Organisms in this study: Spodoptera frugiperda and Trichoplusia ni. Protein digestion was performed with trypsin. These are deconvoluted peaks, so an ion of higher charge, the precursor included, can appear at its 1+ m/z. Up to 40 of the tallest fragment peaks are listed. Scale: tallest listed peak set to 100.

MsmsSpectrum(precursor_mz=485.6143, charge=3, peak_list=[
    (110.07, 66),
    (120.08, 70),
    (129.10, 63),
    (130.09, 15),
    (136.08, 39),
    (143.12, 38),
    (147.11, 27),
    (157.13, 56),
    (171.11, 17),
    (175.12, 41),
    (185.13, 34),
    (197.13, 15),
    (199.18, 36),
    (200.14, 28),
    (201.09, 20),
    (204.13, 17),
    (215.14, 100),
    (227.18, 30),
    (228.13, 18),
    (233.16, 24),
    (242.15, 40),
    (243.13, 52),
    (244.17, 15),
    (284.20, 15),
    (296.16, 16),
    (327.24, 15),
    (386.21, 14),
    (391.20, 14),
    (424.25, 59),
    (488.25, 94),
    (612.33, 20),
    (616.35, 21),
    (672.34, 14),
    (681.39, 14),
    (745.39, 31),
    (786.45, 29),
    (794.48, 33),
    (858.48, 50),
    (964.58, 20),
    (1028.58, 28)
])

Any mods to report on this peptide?
Yes, the peptide carries oxidation on M12.

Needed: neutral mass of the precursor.
That works out to 1453.821 Da: (m/z − 1.00728) × 3.

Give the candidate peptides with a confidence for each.
LEALGILEKPPM[Oxidation]K (confidence 99%)

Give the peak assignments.
147.11 = y1, 391.20 = y3, 488.25 = y4, 616.35 = y5, 745.39 = y6, 858.48 = y7, 1028.58 = y9, 243.13 = b2, 129.10 = y1-H2O, 130.09 = y1-NH3, 424.25 = y4-CH4SO, 681.39 = y6-CH4SO, 794.48 = y7-CH4SO, 964.58 = y9-CH4SO, 296.16 = b3-H2O, 215.14 = a2, 242.15 = int. ALG, 284.20 = int. LGI

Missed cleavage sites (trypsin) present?
None.

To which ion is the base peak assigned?
m/z 215.14 corresponds to a2, i.e. the first 2 residues (LE), charge 1+, minus CO.

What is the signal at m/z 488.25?
m/z 488.25 is y4: the last 4 residues (PPMK), charge 1+.